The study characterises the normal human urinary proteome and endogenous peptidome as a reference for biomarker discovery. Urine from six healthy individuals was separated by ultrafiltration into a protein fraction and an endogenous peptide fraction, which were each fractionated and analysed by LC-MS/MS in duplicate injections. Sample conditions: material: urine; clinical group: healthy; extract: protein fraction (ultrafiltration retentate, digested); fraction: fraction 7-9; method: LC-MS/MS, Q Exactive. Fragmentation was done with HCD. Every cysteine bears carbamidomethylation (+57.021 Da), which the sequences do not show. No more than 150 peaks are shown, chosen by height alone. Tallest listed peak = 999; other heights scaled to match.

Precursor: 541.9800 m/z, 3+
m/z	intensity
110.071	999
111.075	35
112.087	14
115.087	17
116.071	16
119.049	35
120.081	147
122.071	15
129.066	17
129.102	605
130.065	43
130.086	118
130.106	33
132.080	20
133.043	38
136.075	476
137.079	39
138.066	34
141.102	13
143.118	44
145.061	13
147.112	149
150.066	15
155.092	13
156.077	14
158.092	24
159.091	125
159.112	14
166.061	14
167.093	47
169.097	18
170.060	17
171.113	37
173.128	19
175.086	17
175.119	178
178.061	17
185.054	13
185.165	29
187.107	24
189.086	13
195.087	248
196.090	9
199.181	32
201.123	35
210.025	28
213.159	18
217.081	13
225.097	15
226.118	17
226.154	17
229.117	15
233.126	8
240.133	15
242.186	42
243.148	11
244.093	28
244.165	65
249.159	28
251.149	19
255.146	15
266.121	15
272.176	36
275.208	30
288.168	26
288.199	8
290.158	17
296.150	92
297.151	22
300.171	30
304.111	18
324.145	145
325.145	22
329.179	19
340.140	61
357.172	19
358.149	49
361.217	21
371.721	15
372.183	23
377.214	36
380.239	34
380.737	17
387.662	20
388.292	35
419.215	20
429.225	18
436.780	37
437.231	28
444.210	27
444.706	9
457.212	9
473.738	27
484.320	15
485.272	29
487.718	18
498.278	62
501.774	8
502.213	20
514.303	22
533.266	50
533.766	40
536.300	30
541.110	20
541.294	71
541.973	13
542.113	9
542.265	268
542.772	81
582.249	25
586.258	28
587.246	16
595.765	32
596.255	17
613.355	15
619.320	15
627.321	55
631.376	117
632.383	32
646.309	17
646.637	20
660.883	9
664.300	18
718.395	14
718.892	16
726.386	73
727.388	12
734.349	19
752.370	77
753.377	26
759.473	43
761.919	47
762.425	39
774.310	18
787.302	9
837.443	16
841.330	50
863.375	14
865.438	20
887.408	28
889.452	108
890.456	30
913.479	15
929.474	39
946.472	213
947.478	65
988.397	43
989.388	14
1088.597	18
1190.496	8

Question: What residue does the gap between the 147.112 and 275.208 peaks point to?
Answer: The separation is 128.096, consistent with lysine (K) at residue mass 128.095.

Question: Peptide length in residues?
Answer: It has 14 residues.

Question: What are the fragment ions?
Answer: 110.071 H immonium, 111.075 H immonium+i, 129.102 y1-H2O, 130.086 y1-NH3, 130.106 y1-H2O+i, 147.112 y1, 159.091 W immonium, 244.093 internal GAD, 275.208 y2, 296.150 a2, 297.151 a2+i, 324.145 b2, 325.145 b2+i, 371.721 y7-NH3²⁺, 380.239 y7²⁺, 380.737 y7²⁺+i, 388.292 y3, 419.215 b3-H2O, 436.780 y8²⁺, 437.231 b3, 536.300 b4, 631.376 y6, 632.383 y6+i, 752.370 b6, 753.377 b6+i, 759.473 y7

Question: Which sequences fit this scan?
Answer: {"HWLVTDIKGADLKK": "99%"}

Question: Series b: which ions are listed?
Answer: b2, b3, b4 and b6.

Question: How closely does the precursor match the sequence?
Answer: Error +2.3 ppm vs. calculated m/z 541.9788.

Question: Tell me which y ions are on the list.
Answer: y1, y2, y3, y6, y7 and y8.

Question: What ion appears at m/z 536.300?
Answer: m/z 536.300 is due to b4, that is, the first 4 residues (HWLV), charge 1+.